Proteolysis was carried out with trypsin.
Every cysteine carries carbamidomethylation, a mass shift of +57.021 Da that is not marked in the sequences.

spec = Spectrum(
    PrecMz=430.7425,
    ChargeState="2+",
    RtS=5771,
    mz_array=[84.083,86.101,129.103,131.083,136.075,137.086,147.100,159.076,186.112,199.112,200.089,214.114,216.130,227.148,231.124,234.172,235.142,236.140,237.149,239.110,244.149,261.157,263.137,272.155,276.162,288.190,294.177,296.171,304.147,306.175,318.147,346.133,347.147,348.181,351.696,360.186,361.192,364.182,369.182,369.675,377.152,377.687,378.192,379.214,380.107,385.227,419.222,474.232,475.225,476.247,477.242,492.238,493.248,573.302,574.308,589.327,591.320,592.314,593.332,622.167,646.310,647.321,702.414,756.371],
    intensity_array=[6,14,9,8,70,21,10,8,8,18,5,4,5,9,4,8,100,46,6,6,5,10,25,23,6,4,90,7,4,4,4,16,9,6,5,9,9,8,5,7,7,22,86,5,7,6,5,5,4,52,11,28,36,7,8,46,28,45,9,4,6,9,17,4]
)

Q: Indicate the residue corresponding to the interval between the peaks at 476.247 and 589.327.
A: It works out to 113.080, which fits leucine or isoleucine (L/I) (residue mass 113.084).

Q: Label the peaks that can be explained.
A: 348.18 [y3 +NSK]; 419.22 [y4 +A]; 476.25 [y5 +G]; 589.33 [y6 +L]; 702.41 [y7 +I]; 159.08 [b2 +SA]; 272.16 [b3 +I]; 129.10 [y1-H2O]; 216.13 [y2-H2O]; 131.08 [a2]; 84.08 [imm K-NH3]; 477.24 [y5 iso1]

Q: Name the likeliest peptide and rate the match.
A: {"SAILGANSK": "99%"}

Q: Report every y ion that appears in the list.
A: y3, y4, y5, y6 and y7.

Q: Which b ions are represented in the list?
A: b2 and b3.